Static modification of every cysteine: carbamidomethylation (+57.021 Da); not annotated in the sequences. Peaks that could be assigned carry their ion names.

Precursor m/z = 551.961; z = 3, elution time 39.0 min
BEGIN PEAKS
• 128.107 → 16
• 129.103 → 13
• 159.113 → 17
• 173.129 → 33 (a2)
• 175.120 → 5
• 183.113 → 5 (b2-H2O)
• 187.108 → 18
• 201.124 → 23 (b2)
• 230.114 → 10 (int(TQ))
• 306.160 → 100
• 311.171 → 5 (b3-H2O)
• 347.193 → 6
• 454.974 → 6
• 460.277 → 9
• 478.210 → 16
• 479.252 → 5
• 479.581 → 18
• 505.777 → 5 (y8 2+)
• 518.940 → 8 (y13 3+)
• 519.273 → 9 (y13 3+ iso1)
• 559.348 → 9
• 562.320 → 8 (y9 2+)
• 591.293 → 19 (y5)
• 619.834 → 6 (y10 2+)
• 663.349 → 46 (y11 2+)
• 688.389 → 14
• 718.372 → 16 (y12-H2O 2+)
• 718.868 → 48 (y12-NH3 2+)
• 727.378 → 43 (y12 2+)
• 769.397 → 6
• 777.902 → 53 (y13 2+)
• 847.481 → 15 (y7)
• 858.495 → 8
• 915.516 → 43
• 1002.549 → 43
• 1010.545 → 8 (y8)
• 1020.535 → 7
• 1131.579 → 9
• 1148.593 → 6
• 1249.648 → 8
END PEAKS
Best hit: VTQSDLYKKTQETL (prob. 0.99)
Chemical formula: C72H120N18O26; Calculated monoisotopic mass: 1652.8621 Da; Cleavages seen: 8 of 13; Source protein: Tumor protein D54 (TPD52L2, O43399); Position in protein: 120-133; Protein's organism: Homo sapiens

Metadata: Organism of origin: Homo sapiens. Spectra were acquired by HCD fragmentation.